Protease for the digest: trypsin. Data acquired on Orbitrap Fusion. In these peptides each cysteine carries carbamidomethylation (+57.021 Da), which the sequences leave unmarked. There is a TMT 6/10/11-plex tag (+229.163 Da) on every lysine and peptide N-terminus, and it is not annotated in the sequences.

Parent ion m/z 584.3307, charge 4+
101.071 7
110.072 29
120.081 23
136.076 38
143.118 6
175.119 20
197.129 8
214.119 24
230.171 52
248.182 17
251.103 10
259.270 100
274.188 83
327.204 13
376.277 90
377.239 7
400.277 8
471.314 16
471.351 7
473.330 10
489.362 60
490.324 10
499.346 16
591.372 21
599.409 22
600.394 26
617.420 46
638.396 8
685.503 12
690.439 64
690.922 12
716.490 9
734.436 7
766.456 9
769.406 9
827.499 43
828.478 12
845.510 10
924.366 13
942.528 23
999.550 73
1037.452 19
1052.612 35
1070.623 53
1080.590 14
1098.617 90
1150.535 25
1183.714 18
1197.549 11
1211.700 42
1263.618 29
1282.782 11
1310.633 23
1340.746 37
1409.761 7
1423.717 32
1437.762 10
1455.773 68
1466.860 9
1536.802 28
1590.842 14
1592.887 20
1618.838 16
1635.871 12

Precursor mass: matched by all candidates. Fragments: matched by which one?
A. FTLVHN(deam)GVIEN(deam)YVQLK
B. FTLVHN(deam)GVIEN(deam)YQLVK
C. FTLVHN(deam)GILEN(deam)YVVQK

Option: A; peptide: FTLVHN(deam)GVIEN(deam)YVQLK.

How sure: 0.95
Peak labels:
- b8, 1098.617
- y1, 376.277
- b7, 999.550
- b11, 1455.773
- b4, 690.439
- y2, 489.362
- a8, 1070.623
- intact tag, 230.171
- y3, 617.420
- b5, 827.499
- b9, 1211.700
- imm(Y), 136.076
- b10, 1340.746
- imm(H), 110.072
- y3-NH3, 600.394
- b6, 942.528
- imm(F), 120.081
- y3-H2O, 599.409
- b3, 591.372
- a9, 1183.714
- b12, 1618.838
- a12, 1590.842
- b11-H2O, 1437.762
- y4, 716.490
- y2-H2O, 471.351
- b1, 377.239
- imm(Q), 101.071